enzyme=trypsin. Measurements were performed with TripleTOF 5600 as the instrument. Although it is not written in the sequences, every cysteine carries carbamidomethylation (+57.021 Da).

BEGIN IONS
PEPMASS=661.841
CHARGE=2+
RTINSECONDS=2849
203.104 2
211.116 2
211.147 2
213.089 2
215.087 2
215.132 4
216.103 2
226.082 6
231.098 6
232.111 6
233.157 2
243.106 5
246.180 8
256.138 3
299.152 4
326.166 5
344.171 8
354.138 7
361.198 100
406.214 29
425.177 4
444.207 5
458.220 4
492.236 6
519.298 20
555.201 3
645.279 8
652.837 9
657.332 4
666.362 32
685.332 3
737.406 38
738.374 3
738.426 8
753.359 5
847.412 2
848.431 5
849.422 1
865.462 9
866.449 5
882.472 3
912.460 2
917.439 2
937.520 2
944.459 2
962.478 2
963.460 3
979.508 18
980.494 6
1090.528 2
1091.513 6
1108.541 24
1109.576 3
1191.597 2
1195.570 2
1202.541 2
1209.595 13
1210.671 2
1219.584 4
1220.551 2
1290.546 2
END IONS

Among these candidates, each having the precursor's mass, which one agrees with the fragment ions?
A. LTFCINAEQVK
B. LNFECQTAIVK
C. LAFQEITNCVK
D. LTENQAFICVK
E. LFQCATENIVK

D, LTENQAFICVK.

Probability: 0.99
Assigned peaks: 246.180 = y2 | 406.214 = y3 | 519.298 = y4 | 666.362 = y5 | 737.406 = y6 | 865.462 = y7 | 979.508 = y8 | 1108.541 = y9 | 1209.595 = y10 | 458.220 = b4 | 657.332 = b6 | 848.431 = y7-NH3 | 962.478 = y8-NH3 | 1090.528 = y9-H2O | 1091.513 = y9-NH3 | 1191.597 = y10-H2O | 326.166 = b3-H2O | 652.837 = p-H2O++ | 203.104 = TE-CO internal | 213.089 = TE-H2O internal | 231.098 = TE internal